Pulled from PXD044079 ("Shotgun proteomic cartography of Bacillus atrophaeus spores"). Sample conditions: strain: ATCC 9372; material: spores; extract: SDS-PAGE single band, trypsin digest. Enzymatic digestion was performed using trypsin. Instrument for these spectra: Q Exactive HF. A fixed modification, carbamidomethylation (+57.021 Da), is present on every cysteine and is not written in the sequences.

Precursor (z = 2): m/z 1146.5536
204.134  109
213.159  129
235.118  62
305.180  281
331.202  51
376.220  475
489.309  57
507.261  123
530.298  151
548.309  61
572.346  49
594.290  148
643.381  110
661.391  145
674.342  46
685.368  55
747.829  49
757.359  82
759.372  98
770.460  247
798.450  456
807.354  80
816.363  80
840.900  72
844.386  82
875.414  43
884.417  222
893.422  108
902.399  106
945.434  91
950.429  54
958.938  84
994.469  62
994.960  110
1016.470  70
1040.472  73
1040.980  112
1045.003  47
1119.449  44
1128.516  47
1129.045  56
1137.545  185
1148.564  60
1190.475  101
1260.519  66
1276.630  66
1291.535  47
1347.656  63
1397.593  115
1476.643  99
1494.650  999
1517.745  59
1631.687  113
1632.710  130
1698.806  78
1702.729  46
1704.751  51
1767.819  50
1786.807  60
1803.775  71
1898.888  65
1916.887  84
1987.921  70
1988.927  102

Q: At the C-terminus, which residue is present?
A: K = lysine.

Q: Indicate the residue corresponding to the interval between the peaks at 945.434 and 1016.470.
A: The gap is 71.036, which matches alanine (A), residue mass 71.037.

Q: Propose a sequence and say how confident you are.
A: VLYITAHPHDEATSYSMATGK
Confidence: 0.99

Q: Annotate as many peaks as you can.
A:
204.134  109 y(2)
213.159  129 b(2)
235.118  62 int(HP)
305.180  281 y(3)
331.202  51 none
376.220  475 b(3)
489.309  57 b(4)
507.261  123 y(5)
530.298  151 none
548.309  61 none
572.346  49 b(5)-H2O
594.290  148 y(6)
643.381  110 b(6)-H2O
661.391  145 b(6)
674.342  46 b(12)^2
685.368  55 none
747.829  49 y(14)^2
757.359  82 y(7)
759.372  98 b(14)-H2O^2
770.460  247 a(7)
798.450  456 b(7)
807.354  80 y(15)-H2O^2
816.363  80 y(15)^2
840.900  72 b(15)-H2O^2
844.386  82 y(8)
875.414  43 none
884.417  222 b(16)-H2O^2
893.422  108 b(16)^2
902.399  106 y(17)^2
945.434  91 y(9)
950.429  54 y(18)-NH3^2
958.938  84 b(17)^2
994.469  62 b(18)^2
994.960  110 none
1016.470  70 y(10)
1040.472  73 y(19)^2
1040.980  112 y(19)^2 M+1
1045.003  47 b(19)^2
1119.449  44 none
1128.516  47 none
1129.045  56 none
1137.545  185 precursor-H2O^2
1148.564  60 none
1190.475  101 none
1260.519  66 y(12)
1276.630  66 b(11)
1291.535  47 none
1347.656  63 b(12)
1397.593  115 y(13)
1476.643  99 y(14)-H2O
1494.650  999 y(14)
1517.745  59 b(14)-H2O
1631.687  113 y(15)
1632.710  130 none
1698.806  78 b(15)
1702.729  46 y(16)
1704.751  51 none
1767.819  50 b(16)-H2O
1786.807  60 none
1803.775  71 y(17)
1898.888  65 b(17)-H2O
1916.887  84 b(17)
1987.921  70 b(18)
1988.927  102 b(18) M+1

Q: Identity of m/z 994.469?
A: The m/z 994.469 peak is b(18)^2, meaning the first 18 residues (VLYITAHPHDEATSYSMA), charge 2+.

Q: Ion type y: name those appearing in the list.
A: y2, y3, y5, y6, y7, y8, y9, y10, y12, y13, y14, y15, y16, y17 and y19.